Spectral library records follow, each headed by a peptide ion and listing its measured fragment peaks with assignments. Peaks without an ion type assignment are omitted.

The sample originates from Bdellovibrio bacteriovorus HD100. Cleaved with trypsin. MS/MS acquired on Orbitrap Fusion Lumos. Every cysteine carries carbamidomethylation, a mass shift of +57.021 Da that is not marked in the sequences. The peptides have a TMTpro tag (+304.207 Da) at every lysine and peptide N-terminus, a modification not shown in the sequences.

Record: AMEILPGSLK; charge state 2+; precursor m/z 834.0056
305.21 196 cleaved tag
348.26 35 a1
376.25 203 b1
451.32 280 y1
507.29 112 b2
564.40 81 y2
608.33 57 a3
636.33 433 b3
651.44 85 y3
749.41 467 b4
805.51 1000 y5
825.00 43 parent-H2O²⁺
862.50 518 b5
918.59 197 y6
1031.69 53 y7
1160.73 44 y8
Certainty: very high, 99%

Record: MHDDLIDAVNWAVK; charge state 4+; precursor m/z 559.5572
159.09 518 imm W
305.22 116 cleaved tag
402.19 255 b4²⁺
451.32 507 y1
458.73 646 b5²⁺
532.38 138 y2-H2O
550.39 393 y2
572.78 1000 b7²⁺
608.30 394 b8²⁺
621.42 210 y3
Certainty: very high, 99%

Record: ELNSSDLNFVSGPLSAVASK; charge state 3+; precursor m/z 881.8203
120.08 117 imm F
183.15 86 internal-PL-CO
211.14 52 internal-PL
228.13 56 internal-LN
242.11 67 internal-SGP
262.12 32 internal-NF
280.16 69 internal-PLS-H2O
298.17 72 internal-PLS
305.21 48 cleaved tag
343.16 39 internal-DLN
355.20 80 internal-SGPL
369.21 65 internal-PLSA
434.26 142 b1
451.32 433 y1
468.28 41 internal-PLSAV
538.35 765 y2
538.83 50 y8²⁺
547.34 151 b2
609.39 1000 y3
661.38 246 b3
708.46 600 y4
748.41 120 b4
779.49 338 y5
835.45 121 b5
866.52 295 y6
933.45 39 b6-NH3
950.47 691 b6
1063.56 252 b7
1076.66 158 y8
1133.69 100 y9
1149.60 37 a8
1177.60 421 b8
1220.71 189 y10
1307.65 36 b9-NH3
1324.67 264 b9
1423.73 245 b10
1492.76 37 b11-H2O
1493.76 49 b11-H2O M+1
1510.77 86 b11
1549.78 47 b12-H2O
1567.79 89 b12
Certainty: very high, 99%